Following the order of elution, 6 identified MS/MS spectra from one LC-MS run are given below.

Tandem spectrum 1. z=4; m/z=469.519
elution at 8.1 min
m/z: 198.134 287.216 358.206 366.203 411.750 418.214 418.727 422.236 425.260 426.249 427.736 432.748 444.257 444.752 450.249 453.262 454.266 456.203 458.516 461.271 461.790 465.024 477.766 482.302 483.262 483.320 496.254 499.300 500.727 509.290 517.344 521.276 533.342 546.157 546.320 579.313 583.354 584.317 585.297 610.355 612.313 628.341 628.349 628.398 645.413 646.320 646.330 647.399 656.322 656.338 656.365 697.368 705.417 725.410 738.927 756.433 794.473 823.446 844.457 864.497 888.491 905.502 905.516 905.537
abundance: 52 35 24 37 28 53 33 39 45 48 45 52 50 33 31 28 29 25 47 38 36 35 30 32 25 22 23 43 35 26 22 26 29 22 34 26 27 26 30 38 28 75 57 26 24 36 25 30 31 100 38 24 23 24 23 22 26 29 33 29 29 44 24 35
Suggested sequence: ARPTTEKSVPYQRTLK
Estimated probability: 90%
Calculated monoisotopic mass: 1874.0374 Da
Explained intensity: 30%
Species: Mus musculus
Order taken from the database: A1-T4, S8-V9, P10-Y11, R13-K16
Interpreted peaks: [(426.249, "b4"), (444.257, "y7-H2O 2+"), (444.752, "y7-NH3 2+"), (450.249, "y11 3+"), (453.262, "y7 2+"), (499.300, "int QRTL"), (509.290, "b5-H2O"), (517.344, "y4"), (546.320, "y9 2+"), (610.355, "y10 2+"), (628.341, "a6"), (645.413, "y5"), (646.330, "int PYQRT"), (656.338, "b6"), (725.410, "y12 2+"), (888.491, "y7-NH3"), (905.516, "y7")]

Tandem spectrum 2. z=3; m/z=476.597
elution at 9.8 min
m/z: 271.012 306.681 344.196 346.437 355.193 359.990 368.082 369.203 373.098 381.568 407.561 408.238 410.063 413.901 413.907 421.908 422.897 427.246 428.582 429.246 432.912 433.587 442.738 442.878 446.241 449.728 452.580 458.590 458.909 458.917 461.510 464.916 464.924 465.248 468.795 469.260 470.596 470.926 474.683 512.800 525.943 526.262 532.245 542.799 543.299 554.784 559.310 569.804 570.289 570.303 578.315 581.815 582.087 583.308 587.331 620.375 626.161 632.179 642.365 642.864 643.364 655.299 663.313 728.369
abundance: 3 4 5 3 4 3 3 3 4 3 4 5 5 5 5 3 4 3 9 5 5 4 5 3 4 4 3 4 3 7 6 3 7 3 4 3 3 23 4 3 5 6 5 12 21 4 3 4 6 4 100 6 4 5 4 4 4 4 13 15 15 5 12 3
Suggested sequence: GSKAVTRHWRVM
Estimated probability: 90%
Calculated monoisotopic mass: 1426.7616 Da
Explained intensity: 47%
Species: Mus musculus
Order taken from the database: G1-S2, V5-T6, H8-M12
Interpreted peaks: [(344.196, "b4"), (442.738, "y6 2+"), (470.596, "precursor-H2O 3+"), (470.926, "precursor-NH3 3+"), (542.799, "y8 2+"), (569.804, "y9-NH3 2+"), (570.303, "y9-NH3 2+ isotope"), (578.315, "y9 2+"), (581.815, "b10-NH3 2+"), (642.365, "y10 2+"), (642.864, "y10 2+ isotope"), (643.364, "y10 2+ 2nd isotope"), (728.369, "y5")]

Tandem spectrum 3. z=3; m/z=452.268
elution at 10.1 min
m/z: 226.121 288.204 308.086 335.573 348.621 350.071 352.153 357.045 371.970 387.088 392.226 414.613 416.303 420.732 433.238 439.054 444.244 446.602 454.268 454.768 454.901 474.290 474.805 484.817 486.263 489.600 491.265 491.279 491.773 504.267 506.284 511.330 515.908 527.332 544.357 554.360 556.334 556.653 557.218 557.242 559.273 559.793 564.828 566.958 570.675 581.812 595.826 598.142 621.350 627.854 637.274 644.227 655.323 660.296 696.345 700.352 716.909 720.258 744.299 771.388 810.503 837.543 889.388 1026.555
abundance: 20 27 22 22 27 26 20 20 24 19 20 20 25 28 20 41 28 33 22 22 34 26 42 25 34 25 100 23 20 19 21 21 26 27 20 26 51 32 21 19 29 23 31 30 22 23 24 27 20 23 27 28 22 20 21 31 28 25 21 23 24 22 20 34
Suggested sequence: DKYKYIQKLR
Estimated probability: 90%
Calculated monoisotopic mass: 1353.7769 Da
Explained intensity: 13%
Species: Mus musculus
Order taken from the database: D1-K2, K4-I6, L9-R10
Interpreted peaks: [(226.121, "b2-H2O"), (288.204, "y2"), (416.303, "y3"), (474.805, "y7 2+"), (527.332, "y4-NH3"), (544.357, "y4"), (556.334, "y8 2+")]

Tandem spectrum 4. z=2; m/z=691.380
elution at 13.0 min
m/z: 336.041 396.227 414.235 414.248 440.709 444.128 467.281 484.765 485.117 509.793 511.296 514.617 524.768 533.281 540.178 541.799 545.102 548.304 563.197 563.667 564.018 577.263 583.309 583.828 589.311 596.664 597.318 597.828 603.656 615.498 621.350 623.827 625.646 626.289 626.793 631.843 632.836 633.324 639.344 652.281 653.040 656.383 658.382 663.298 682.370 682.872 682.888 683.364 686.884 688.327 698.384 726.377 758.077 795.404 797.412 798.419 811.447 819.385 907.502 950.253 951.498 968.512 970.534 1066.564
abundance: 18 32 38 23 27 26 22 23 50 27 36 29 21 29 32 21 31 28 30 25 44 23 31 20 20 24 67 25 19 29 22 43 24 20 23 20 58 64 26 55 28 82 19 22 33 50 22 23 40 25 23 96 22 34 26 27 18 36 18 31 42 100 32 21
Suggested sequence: QAAKSVAPTNPQAV
Estimated probability: 90%
Calculated monoisotopic mass: 1380.7361 Da
Explained intensity: 38%
Species: Mus musculus
Order taken from the database: Q1-V6, P8-N10
Interpreted peaks: [(396.227, "y4-H2O"), (414.235, "y4"), (484.765, "b10 2+"), (524.768, "b11-NH3 2+"), (533.281, "b11 2+"), (583.309, "y12-NH3 2+"), (597.318, "b12 2+"), (623.827, "b13-H2O 2+"), (632.836, "b13 2+"), (639.344, "b7-NH3"), (656.383, "b7"), (682.370, "precursor-H2O 2+"), (682.872, "precursor-NH3 2+"), (726.377, "y7"), (797.412, "y8"), (951.498, "b10-NH3"), (968.512, "b10")]

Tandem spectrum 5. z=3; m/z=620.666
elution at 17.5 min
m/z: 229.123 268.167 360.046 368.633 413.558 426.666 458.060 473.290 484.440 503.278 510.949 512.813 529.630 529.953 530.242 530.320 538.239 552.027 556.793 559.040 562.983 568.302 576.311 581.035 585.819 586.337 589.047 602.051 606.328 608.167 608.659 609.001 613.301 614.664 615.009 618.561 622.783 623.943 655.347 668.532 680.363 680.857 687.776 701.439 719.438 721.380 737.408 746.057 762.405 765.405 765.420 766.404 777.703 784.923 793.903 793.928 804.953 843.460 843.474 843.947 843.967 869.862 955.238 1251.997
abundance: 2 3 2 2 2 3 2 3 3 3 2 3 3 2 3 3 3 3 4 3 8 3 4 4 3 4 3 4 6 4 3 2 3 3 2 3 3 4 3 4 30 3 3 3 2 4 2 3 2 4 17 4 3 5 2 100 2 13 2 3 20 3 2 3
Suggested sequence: SSVGGLTAEDIEKARQAK
Estimated probability: 90%
Calculated monoisotopic mass: 1858.9749 Da
Explained intensity: 53%
Species: Mus musculus
Order taken from the database: G5-L6, T7-E12, K13-K18
Interpreted peaks: [(614.664, "precursor-H2O 3+"), (680.363, "y12 2+"), (701.439, "y6"), (765.420, "y14 2+"), (784.923, "y15-H2O 2+"), (793.928, "y15 2+"), (843.460, "y16 2+"), (843.967, "y16 2+ isotope")]

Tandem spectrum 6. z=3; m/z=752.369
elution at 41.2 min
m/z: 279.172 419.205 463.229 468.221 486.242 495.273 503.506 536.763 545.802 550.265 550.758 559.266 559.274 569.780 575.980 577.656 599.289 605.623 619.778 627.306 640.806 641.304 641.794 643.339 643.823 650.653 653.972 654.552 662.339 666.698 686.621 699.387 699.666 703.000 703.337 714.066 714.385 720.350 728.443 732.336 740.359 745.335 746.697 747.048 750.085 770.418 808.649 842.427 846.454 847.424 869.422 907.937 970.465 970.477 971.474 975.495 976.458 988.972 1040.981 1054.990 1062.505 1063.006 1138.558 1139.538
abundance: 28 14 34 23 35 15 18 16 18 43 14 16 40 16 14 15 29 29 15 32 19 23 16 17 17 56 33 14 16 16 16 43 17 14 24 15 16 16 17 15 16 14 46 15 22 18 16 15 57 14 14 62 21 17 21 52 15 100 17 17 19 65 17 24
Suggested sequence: ATGPRQSNGTFYEFRTYFL
Estimated probability: 90%
Calculated monoisotopic mass: 2254.0807 Da
Explained intensity: 38%
Species: Mus musculus
Order taken from the database: A1-G9, R15-Y17
Interpreted peaks: [(279.172, "y2"), (486.242, "int RQSN"), (550.265, "b11-H2O 2+"), (550.758, "b11-NH3 2+"), (559.274, "b11 2+"), (569.780, "y8 2+"), (640.806, "b12 2+"), (641.304, "b12 2+ isotope"), (699.387, "y5"), (746.697, "precursor-NH3 3+"), (846.454, "y6"), (869.422, "b9"), (970.465, "b10"), (971.474, "b10 isotope"), (975.495, "y7"), (988.972, "b17 2+"), (1062.505, "b18 2+"), (1138.558, "y8")]

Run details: The sample was prepared from Mus musculus. The study builds a DIA-MS peptidomics workflow for mouse plasma, using organ-derived peptides to make empirical spectral libraries. Peptide extracts from plasma and eleven organs were acquired by DDA and DIA, used to build libraries, and then applied to plasma DIA data. Endogenous peptide extraction from mouse plasma (6 µL equivalent) and organs (400 µg equivalent); timsTOF HT LC-MS with DDA and DIA acquisition; some liver DDA runs compare precursor charge ranges 1-5 and 2-5. These peptides were analyzed without prior protease digestion. Tandem mass spectra were obtained on timsTOF HT.